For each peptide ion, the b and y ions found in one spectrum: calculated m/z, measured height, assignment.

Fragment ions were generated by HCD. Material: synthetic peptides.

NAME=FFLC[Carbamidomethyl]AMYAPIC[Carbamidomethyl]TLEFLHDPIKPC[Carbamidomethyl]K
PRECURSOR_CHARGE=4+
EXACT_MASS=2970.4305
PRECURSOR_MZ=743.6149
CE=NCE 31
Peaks
147.113|3 y1
295.144|33 b2
307.143|10 y2
371.718|4 y6++
404.196|100 y3
408.228|7 b3
429.231|1 y7++
497.761|9 y8++
499.603|1 y12+++
532.291|15 y4
533.285|4 y13+++
554.303|3 y9++
568.259|3 b4
586.629|4 y14+++
627.837|7 y10++
639.296|15 b5
645.375|1 y5
656.674|44 y16+++
680.353|8 y17+++
692.358|11 y11++
742.428|47 y6
748.900|12 y12++
770.336|25 b6
799.424|21 y13++
857.455|13 y7
879.439|48 y14++
933.400|13 b7
935.981|12 y15++
984.508|48 y16++
994.514|13 y8
1004.437|15 b8
1020.026|10 y17++
1101.558|6 y18++
1107.598|5 y9
1167.078|2 y19++
1202.597|2 y20++
1214.574|1 b10
1254.666|5 y10
1383.709|4 y11
1496.793|2 y12
1597.841|1 y13
1757.871|1 y14
$$$$

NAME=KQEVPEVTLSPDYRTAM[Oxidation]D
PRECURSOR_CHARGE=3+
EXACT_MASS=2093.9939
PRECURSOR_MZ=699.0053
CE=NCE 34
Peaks
134.045|12 y1
243.140|2 b4++
257.161|9 b2
281.080|18 y2
291.666|7 b5++
356.187|7 b6++
386.203|9 b3
405.721|6 b7++
456.245|27 b8++
485.272|84 b4
492.708|81 y8++
536.224|17 y9++
556.303|6 b10++
582.325|10 b5
609.266|6 y5
711.367|88 b6
772.329|72 y6
810.436|53 b7
887.356|28 y7
911.483|52 b8
984.409|100 y8
1024.567|7 b9
1071.441|46 y9
1111.599|5 b10
1184.525|8 y10
1285.573|5 y11
$$$$

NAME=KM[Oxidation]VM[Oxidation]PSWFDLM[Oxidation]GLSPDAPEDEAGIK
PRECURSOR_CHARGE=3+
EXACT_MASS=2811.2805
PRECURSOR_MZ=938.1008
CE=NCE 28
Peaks
147.113|6 y1
276.138|2 b2
317.218|4 y3
375.206|5 b3
388.255|6 y4
429.714|5 y8++
517.298|9 y5
522.241|23 b4
571.272|47 y11++
577.754|6 b9++
614.788|20 y12++
632.325|6 y6
634.296|14 b10++
706.326|4 b6
707.814|9 b11++
736.325|26 b12++
761.368|8 y7
792.867|7 b13++
829.901|2 y16++
836.383|14 b14++
858.420|48 y8
892.406|7 b7
929.457|33 y9
1039.474|6 b8
1044.484|15 y10
1141.537|100 y11
1154.501|12 b9
1228.569|52 y12
1267.585|9 b10
1341.653|6 y13
1398.675|12 y14
1471.642|3 b12
1584.726|5 b13
1671.758|3 b14
$$$$

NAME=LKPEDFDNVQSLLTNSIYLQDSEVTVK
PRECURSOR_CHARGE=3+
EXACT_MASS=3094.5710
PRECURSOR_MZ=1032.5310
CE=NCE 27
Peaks
147.113|13 y1
242.186|26 b2
246.181|9 y2
347.229|30 y3
446.297|12 y4
453.232|2 y8++
509.774|2 y9++
529.761|1 b9++
575.340|5 y5
583.309|5 b5
591.306|4 y10++
593.791|3 b10++
637.307|8 b11++
647.848|2 y11++
662.372|17 y6
693.849|8 b12++
730.377|2 b6
750.391|6 b13++
777.399|31 y7
798.909|2 y14++
800.914|6 b14++
845.404|6 b7
855.451|2 y15++
857.936|4 b15++
901.452|20 b16++
905.457|53 y8
957.994|4 b17++
959.447|6 b8
1018.542|52 y9
1019.539|30 y18++
1039.526|2 b18++
1058.515|12 b9
1096.068|1 b19++
1181.605|100 y10
1183.608|22 y21++
1186.574|9 b10
1273.606|5 b11
1294.689|20 y11
1381.721|14 y12
1386.690|10 b12
1427.703|2 y25++
1495.764|13 y13
1499.774|9 b13
1596.812|14 y14
1600.822|3 b14
1709.896|4 y15
1714.865|1 b15
$$$$

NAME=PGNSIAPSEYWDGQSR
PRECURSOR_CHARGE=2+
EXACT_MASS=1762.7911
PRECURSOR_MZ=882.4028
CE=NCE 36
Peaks
155.081|15 b2
175.119|11 y1
262.151|2 y2
269.124|41 b3
356.156|36 b4
447.231|78 y4
469.241|3 b5
562.258|8 y5
748.337|7 y6
748.344|7 y13++
911.401|19 y7
1127.475|8 y9
1202.548|4 b11
1224.528|100 y10
1295.565|50 y11
1408.649|9 y12
$$$$

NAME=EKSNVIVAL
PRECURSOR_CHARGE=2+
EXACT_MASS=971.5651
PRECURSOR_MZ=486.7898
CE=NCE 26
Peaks
132.102|52 y1
203.139|100 y2
258.145|2 b2
279.648|1 b5++
302.207|13 y3
336.190|16 b6++
345.177|1 b3
385.724|16 b7++
415.292|3 y4
421.243|5 b8++
459.220|1 b4
558.288|27 b5
671.372|49 b6
770.441|64 b7
841.478|32 b8
$$$$

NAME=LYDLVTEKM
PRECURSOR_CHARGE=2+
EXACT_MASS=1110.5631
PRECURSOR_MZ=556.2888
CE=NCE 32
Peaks
150.058|8 y1
277.155|31 b2
278.153|67 y2
392.182|84 b3
407.196|23 y3
505.266|3 b4
508.244|64 y4
607.312|34 y5
720.396|29 y6
835.423|100 y7
998.486|36 y8
$$$$

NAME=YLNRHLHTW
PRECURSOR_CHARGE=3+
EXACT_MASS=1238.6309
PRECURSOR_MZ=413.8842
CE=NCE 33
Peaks
205.097|100 y1
277.155|12 b2
306.145|85 y2
342.682|15 b5++
399.224|7 b6++
443.204|29 y3
467.754|31 b7++
482.249|49 y7++
518.278|11 b8++
538.791|65 y8++
547.299|31 b4
556.288|5 y4
684.358|60 b5
693.347|7 y5
797.442|96 b6
$$$$

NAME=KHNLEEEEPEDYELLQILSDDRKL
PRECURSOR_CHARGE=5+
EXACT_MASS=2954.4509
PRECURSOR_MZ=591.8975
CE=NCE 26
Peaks
132.102|11 y1
266.161|5 b2
266.166|5 y4++
367.196|6 y6++
376.190|2 b6++
400.903|7 y10+++
412.523|2 b10+++
416.298|7 y3
423.738|11 y7++
438.598|7 y11+++
440.712|9 b7++
480.280|19 y8++
493.288|5 b4
505.233|48 b8++
531.325|7 y4
535.966|10 y13+++
544.309|43 y9++
553.759|25 b9++
574.309|1 y14+++
600.851|72 y10++
618.281|23 b10++
622.331|4 b5
646.352|7 y5
649.674|6 y16+++
657.393|86 y11++
675.794|100 b11++
721.914|53 y12++
733.384|26 y6
751.373|5 b6
757.326|28 b12++
803.446|16 y13++
821.847|49 b13++
846.468|24 y7
860.959|19 y14++
878.389|17 b14++
880.416|5 b7
959.552|12 y8
1009.458|25 b8
1087.611|5 y9
$$$$

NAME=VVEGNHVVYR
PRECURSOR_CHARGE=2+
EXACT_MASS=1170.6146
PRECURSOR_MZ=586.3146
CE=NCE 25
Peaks
175.119|9 y1
199.144|45 b2
328.187|7 b3
337.193|2 y5++
338.182|13 y2
385.208|2 b4
394.214|2 y6++
422.725|26 y7++
437.251|18 y3
487.246|100 y8++
499.251|3 b5
499.259|3 b9++
536.319|15 y4
536.780|60 y9++
636.310|10 b6
673.378|14 y5
735.378|9 b7
787.421|5 y6
834.447|7 b8
844.442|28 y7
973.485|63 y8
997.510|4 b9
1072.553|3 y9
$$$$

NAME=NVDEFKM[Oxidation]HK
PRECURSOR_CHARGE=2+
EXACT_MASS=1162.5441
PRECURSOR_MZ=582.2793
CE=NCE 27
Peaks
147.113|57 y1
214.119|50 b2
284.172|20 y2
329.146|48 b3
353.689|7 y5++
418.210|11 y6++
431.207|27 y3
458.188|21 b4
475.724|57 y7++
509.227|26 b8++
525.258|43 y8++
559.302|32 y4
605.257|6 b5
706.370|44 y5
835.413|32 y6
880.387|15 b7
950.440|100 y7
1017.446|28 b8
$$$$